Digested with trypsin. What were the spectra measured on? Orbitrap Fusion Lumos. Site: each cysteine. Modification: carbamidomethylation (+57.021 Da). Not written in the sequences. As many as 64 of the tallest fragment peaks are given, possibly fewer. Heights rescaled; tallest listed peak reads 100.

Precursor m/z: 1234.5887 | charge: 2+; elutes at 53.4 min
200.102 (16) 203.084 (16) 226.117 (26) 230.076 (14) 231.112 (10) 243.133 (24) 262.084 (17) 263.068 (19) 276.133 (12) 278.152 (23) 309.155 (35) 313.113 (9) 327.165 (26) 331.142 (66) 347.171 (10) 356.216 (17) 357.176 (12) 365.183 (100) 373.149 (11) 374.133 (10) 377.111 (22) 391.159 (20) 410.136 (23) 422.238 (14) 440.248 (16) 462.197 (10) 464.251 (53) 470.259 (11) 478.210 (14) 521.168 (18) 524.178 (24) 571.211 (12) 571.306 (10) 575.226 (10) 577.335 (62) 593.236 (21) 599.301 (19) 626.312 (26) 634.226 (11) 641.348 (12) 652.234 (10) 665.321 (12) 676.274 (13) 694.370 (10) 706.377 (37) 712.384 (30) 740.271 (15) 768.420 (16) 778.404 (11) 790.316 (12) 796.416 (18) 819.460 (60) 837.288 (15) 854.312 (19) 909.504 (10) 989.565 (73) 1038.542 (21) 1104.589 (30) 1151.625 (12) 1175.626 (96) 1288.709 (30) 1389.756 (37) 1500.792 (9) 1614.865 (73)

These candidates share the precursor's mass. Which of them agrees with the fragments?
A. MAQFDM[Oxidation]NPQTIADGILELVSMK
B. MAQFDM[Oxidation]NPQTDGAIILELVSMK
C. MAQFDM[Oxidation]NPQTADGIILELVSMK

A (MAQFDM[Oxidation]NPQTIADGILELVSMK).

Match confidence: confident
Assignments:
* 278.152 = y2
* 365.183 = y3
* 464.251 = y4
* 577.335 = y5
* 706.377 = y6
* 819.460 = y7
* 989.565 = y9
* 1104.589 = y10
* 1175.626 = y11
* 1288.709 = y12
* 1389.756 = y13
* 1614.865 = y15
* 203.084 = b2
* 331.142 = b3
* 478.210 = b4
* 593.236 = b5
* 740.271 = b6
* 854.312 = b7
* 347.171 = y3-H2O
* 1500.792 = y14-NH3
* 575.226 = b5-H2O
* 676.274 = b6-CH4SO
* 790.316 = b7-CH4SO
* 837.288 = b7-NH3
* 200.102 = internal AQ
* 226.117 = internal PQ
* 243.133 = internal LE
* 262.084 = internal M[Oxidation]N
* 263.068 = internal DM[Oxidation]
* 276.133 = internal QF
* 309.155 = internal PQT-H2O
* 327.165 = internal PQT
* 356.216 = internal ILE
* 357.176 = internal IADG
* 377.111 = internal DM[Oxidation]N
* 391.159 = internal QFD
* 410.136 = internal FDM[Oxidation]
* 440.248 = internal PQTI
* 462.197 = internal AQFD
* 524.178 = internal FDM[Oxidation]N
* 626.312 = internal PQTIAD